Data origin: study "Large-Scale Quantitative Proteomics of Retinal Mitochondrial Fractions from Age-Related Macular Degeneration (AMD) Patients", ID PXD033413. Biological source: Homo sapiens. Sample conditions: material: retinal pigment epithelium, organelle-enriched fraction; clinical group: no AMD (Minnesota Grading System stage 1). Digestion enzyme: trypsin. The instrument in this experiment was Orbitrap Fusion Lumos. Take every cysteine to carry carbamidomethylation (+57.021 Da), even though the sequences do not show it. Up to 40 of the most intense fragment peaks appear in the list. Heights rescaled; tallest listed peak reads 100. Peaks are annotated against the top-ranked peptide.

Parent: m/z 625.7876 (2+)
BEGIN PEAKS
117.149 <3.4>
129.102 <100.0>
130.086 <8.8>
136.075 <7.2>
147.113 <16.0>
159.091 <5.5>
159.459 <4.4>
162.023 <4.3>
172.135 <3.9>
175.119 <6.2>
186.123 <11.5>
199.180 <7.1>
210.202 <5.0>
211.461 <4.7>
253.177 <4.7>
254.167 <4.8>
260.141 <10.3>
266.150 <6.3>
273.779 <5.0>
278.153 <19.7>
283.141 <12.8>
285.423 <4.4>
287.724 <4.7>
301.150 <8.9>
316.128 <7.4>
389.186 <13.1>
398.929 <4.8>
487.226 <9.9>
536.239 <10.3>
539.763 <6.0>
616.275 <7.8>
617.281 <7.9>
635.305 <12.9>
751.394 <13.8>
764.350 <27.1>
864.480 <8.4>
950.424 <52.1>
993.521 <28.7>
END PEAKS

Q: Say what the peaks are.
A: 129.102 y1-H2O; 130.086 y1-NH3; 147.113 y1; 159.091 imm. W; 186.123 internal-GK; 260.141 y2-H2O; 278.153 y2; 283.141 b3-H2O; 301.150 b3; 316.128 internal-WE; 389.186 y3-H2O; 487.226 b4; 536.239 y4; 539.763 y8^2; 616.275 b5; 617.281 prec-NH3^2; 635.305 y5; 764.350 y6; 950.424 y7

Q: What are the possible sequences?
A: DGKWEVEEMK
Match probability: 99%